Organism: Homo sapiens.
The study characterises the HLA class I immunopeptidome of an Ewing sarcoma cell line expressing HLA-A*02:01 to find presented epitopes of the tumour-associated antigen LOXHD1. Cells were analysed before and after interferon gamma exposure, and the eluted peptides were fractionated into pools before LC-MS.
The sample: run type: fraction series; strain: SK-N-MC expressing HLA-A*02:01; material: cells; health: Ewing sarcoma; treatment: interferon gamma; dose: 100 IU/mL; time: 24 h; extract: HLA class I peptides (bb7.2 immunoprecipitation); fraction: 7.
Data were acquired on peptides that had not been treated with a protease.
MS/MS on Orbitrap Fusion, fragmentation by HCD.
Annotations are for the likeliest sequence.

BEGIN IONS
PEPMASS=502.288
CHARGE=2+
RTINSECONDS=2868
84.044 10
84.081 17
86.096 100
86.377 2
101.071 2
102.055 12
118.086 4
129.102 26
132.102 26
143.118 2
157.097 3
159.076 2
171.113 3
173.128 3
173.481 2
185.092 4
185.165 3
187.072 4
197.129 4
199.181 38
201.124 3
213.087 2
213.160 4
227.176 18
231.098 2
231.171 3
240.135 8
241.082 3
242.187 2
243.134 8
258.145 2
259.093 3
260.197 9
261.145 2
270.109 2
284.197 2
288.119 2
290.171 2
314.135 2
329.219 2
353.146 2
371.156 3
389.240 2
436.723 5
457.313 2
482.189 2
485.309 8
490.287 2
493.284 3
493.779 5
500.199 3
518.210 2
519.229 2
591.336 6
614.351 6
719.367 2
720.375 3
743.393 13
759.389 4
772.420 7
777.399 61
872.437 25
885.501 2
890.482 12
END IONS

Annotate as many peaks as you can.
| m/z | ion |
|---|---|
| 132.102 | y(1) +I |
| 260.197 | y(2) +K |
| 389.240 | y(3) +E |
| 490.287 | y(4) +T |
| 591.336 | y(5) +T |
| 720.375 | y(6) +E |
| 777.399 | y(7) +G |
| 890.482 | y(8) +L |
| 227.176 | b(2) +LL |
| 284.197 | b(3) +G |
| 759.389 | y(7)-H2O |
| 199.181 | a(2) |
| 493.284 | prec-H2O++ |
| 493.779 | prec-NH3++ |
| 143.118 | int LG-CO |
| 159.076 | int GE-CO |
| 171.113 | int LG |
| 187.072 | int GE |
| 213.087 | int ET-H2O |
| 231.098 | int ET |
| 240.135 | int EK-H2O |
| 258.145 | int EK |
| 270.109 | int GET-H2O |
| 288.119 | int GET |
| 84.044 | immonium E-H2O |
| 84.081 | immonium K-NH3 |
| 86.096 | immonium L/I |
| 102.055 | immonium E |

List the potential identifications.
#1 LLGETTEKI	0.99
Probably mixed in: KLSGVEEEL, 2+, precursor 502.27. Ions: b(2) 242.187, y(2) 261.145, b(3) 329.219, b(5) 485.309, y(4) 519.229, b(6) 614.351, b(7) 743.393, b(8) 872.437